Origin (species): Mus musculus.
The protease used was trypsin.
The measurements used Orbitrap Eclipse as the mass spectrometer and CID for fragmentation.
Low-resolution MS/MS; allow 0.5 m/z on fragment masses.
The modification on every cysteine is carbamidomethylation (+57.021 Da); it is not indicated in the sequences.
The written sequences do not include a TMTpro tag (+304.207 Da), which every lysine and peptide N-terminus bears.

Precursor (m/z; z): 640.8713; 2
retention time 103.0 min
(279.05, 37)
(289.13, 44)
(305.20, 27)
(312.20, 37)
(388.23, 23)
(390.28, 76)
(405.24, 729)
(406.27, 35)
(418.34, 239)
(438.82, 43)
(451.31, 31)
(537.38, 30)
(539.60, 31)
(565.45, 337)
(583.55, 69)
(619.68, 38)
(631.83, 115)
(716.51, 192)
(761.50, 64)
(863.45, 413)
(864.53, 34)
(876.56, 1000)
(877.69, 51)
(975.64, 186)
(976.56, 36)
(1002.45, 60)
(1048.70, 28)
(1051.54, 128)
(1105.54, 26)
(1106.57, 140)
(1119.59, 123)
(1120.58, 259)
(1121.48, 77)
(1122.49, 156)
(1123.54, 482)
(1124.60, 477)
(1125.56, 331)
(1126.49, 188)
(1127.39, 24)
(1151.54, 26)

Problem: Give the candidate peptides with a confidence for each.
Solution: LFPVDVMR
Confidence in the match: very high, 99%

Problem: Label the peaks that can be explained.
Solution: {"876.56": "b5+", "405.24": "y3+", "863.45": "y7+", "565.45": "b2+", "418.34": "b1+", "716.51": "y6+", "975.64": "b6+", "1106.57": "b7+", "631.83": "precursor-H2O++", "390.28": "a1+", "761.50": "b4+", "877.69": "b5+ iso1", "289.13": "y2-NH3+", "976.56": "b6+ iso1", "406.27": "y3+ iso1", "864.53": "y7+ iso1", "537.38": "a2+", "388.23": "y3-NH3+"}

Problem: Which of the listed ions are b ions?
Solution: b1, b2, b4, b5, b6 and b7.

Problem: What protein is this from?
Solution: Isobutyryl-CoA dehydrogenase, mitochondrial (Acad8, Q9D7B6), residues 70 to 77.